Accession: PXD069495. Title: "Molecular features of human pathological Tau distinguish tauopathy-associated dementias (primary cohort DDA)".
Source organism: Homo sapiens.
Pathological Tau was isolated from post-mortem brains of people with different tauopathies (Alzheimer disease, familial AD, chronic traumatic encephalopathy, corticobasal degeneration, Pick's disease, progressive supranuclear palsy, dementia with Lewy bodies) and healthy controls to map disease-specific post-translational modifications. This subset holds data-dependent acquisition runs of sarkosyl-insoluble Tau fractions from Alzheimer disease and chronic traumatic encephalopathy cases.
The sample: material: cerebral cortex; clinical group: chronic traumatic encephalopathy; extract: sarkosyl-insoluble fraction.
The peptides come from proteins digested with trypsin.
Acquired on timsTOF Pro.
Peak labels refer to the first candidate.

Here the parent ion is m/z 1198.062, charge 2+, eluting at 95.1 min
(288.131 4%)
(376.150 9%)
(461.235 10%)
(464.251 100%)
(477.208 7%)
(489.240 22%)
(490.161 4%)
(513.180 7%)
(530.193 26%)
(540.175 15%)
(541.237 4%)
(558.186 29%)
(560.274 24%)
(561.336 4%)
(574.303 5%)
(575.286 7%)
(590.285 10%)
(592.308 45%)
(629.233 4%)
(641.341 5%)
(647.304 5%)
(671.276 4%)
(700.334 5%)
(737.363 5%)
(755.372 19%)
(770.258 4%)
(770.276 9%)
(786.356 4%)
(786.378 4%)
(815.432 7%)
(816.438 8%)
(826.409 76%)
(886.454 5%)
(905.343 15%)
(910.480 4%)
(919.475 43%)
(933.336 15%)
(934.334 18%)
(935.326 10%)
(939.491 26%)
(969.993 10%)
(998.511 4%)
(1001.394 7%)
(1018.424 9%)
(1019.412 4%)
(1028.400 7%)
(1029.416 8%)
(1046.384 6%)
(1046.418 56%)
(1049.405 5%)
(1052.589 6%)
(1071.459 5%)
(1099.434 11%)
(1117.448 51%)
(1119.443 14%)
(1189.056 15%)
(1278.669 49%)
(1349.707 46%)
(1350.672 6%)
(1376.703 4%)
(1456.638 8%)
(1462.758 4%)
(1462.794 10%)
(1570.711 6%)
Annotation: {"464.251": "y4", "592.308": "y5 +Q", "755.372": "y6 +Y", "826.409": "y7 +A", "939.491": "y8 +I", "1052.589": "y9 +I", "1278.669": "y11 +PE", "1349.707": "y12 +A", "1462.794": "y13 +I", "919.475": "y16²⁺ +PDY", "969.993": "y17²⁺ +T", "998.511": "y18²⁺ +G", "558.186": "b5", "770.258": "b7 +PD", "933.336": "b8 +Y", "1046.418": "b9 +I", "1117.448": "b10 +A", "1456.638": "b13 +PEI", "575.286": "y5-NH3", "910.480": "y16-H2O²⁺", "540.175": "b5-H2O", "1028.400": "b9-H2O", "1099.434": "b10-H2O", "530.193": "a5", "1018.424": "a9", "1189.056": "precursor-H2O²⁺", "376.150": "int. PDY", "560.274": "int. PDYIA", "934.334": "b8 M+1"}
Peptide candidates:
  TFC[+47.9847]GTPDYIAPEIIAYQPYGK | 85%
Monoisotopic mass: 2394.1090 Da
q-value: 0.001
Residues whose order the peaks leave open: T1-C3, P6-D7, P11-E12, P18-K21